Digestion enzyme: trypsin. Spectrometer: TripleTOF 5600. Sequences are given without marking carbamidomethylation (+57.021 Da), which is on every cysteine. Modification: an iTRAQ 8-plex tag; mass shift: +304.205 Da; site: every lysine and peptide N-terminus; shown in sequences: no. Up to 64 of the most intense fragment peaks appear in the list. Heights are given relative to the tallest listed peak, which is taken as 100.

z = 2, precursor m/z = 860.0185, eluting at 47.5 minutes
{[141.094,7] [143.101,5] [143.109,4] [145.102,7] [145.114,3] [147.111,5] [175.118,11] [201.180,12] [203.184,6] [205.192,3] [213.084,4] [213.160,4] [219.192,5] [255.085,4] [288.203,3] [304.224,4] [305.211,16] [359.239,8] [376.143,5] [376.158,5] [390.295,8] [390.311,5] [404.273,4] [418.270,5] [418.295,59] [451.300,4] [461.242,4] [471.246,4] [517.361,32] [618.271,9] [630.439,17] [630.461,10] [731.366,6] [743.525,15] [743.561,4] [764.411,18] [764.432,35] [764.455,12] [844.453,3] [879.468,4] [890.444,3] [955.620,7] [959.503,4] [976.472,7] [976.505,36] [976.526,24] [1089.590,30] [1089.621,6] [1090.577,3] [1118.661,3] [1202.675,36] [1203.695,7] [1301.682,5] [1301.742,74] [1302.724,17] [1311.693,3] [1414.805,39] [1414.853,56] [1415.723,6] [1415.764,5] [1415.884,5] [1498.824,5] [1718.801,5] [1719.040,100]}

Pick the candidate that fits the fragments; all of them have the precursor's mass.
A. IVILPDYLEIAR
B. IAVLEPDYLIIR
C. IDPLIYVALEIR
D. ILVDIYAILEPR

Choice A, IVILPDYLEIAR.

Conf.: 99%
Ion assignments: y(11)+ = 1301.742, b(1)+ = 418.295, y(8)+ = 976.505, y(10)+ = 1202.675, y(6)+ = 764.432, b(2)+ = 517.361, y(9)+ = 1089.590, b(3)+ = 630.439, cleaved tag = 305.211, b(4)+ = 743.525, y(1)+ = 175.118, int PDYLE = 618.271, y(3)+ = 359.239, a(1)+ = 390.295, b(6)+ = 955.620, int PD = 213.084, y(7)+ = 879.468, int VI = 213.160, b(7)+ = 1118.661